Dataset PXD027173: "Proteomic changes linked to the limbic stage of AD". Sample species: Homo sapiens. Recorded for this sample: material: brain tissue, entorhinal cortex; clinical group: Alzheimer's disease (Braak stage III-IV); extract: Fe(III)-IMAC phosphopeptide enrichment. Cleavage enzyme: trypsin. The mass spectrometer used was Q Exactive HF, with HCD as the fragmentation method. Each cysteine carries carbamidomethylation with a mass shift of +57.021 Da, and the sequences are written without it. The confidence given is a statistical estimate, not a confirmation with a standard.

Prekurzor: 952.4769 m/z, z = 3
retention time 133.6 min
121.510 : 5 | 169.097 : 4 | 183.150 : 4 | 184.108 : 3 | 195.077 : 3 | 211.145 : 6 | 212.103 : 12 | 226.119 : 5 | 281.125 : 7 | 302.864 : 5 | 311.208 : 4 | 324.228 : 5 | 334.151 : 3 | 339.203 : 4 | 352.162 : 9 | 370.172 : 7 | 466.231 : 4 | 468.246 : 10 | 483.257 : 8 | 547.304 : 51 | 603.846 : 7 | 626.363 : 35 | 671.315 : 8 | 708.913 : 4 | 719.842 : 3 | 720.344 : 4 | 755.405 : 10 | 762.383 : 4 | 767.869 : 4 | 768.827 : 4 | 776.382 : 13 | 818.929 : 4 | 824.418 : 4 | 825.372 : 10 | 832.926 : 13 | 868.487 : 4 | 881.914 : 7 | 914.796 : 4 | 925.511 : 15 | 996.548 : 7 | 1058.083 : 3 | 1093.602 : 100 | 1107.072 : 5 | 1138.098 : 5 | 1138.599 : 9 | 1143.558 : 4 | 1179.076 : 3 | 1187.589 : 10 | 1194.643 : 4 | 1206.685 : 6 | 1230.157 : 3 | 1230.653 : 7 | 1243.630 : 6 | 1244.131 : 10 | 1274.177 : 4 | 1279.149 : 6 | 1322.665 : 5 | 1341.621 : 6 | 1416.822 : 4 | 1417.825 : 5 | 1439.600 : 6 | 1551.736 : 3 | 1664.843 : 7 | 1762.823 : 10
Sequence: NPSALCSGSRLS[Phospho]EPLLPAGLEPGSPLR (fair, 80%); NPSALCS[Phospho]GSRLSEPLLPAGLEPGSPLR (speculative, 10%); NPSALCSGS[Phospho]RLSEPLLPAGLEPGSPLR (speculative, 10%)
Too few site-determining ions to place the modification firmly.
Protein: Isoform 3 of Protein tweety homolog 1 (TTYH1, Q9H313-3) | Protein positions: 424-450 | Species: Homo sapiens
Peak labels (first sequence):
y6	626.363
y7	755.405
y8	868.487
y9	925.511
y10	996.548
y11	1093.602
y11^2+	547.304
y12	1206.685
y12^2+	603.846
y14	1416.822
y14^2+	708.913
y21^2+	1107.072
y23^2+	1243.630
y24^2+	1279.149
y25^2+	1322.665
b2	212.103
b4	370.172
b5	483.257
b11	1143.558
b13	1439.600
b14^2+	768.827
b15^2+	825.372
b16	1762.823
b16^2+	881.914
y21-H3PO4^2+	1058.083
y22-H3PO4^2+	1138.098
y23-H3PO4^2+	1194.643
y24-H3PO4^2+	1230.157
b2-NH3	195.077
b3-H2O	281.125
b4-H2O	352.162
b5-NH3	466.231
b13-H3PO4	1341.621
b13-H3PO4^2+	671.315
b14-H3PO4^2+	719.842
b15-H3PO4^2+	776.382
b16-H3PO4	1664.843
b16-H3PO4^2+	832.926
a2	184.108
internal PA	169.097
internal PL-CO	183.150
internal PL	211.145
internal PAG	226.119
internal PLL	324.228
internal LPAG	339.203
internal PAGLE	468.246
b14-H3PO4^2+ 13C	720.344
y22-H3PO4^2+ 13C	1138.599
y24-H3PO4^2+ 13C	1230.653
y23^2+ 13C	1244.131
y14 13C	1417.825